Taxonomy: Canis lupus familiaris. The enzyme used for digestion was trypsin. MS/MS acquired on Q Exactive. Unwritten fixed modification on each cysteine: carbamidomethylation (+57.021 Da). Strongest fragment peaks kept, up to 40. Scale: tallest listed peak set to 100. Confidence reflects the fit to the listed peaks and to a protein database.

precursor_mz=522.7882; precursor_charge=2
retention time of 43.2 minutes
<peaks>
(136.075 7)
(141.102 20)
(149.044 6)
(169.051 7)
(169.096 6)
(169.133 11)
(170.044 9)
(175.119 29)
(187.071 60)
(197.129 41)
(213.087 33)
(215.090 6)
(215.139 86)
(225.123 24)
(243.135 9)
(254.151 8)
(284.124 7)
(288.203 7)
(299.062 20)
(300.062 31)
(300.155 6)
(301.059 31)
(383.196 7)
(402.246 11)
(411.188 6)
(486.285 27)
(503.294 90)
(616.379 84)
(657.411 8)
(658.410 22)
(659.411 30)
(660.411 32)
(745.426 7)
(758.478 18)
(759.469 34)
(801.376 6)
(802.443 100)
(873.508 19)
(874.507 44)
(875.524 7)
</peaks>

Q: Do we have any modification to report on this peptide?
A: None.

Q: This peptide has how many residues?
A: 9 residues long.

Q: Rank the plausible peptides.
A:
- ELGEITNLR (99%)

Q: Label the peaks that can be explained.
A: 175.12 is y1+; 187.07 is internal GE; 215.14 is a2+; 225.12 is b2-H2O+; 243.14 is b2+; 288.20 is y2+; 300.16 is b3+; 402.25 is y3+; 411.19 is b4-H2O+; 503.29 is y4+; 616.38 is y5+; 745.43 is y6+; 802.44 is y7+

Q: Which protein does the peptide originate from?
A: Laminin subunit beta-3 (LAMB3, A0A8C0SZC7), residues 210 to 218.

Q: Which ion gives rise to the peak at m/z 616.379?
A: m/z 616.379 is identified as y5+, representing the last 5 residues (ITNLR), charge 1+.

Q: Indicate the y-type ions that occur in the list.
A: y1, y2, y3, y4, y5, y6 and y7.

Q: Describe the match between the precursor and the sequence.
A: The theoretical value, m/z 522.7878, yields a relative error of +0.7 ppm.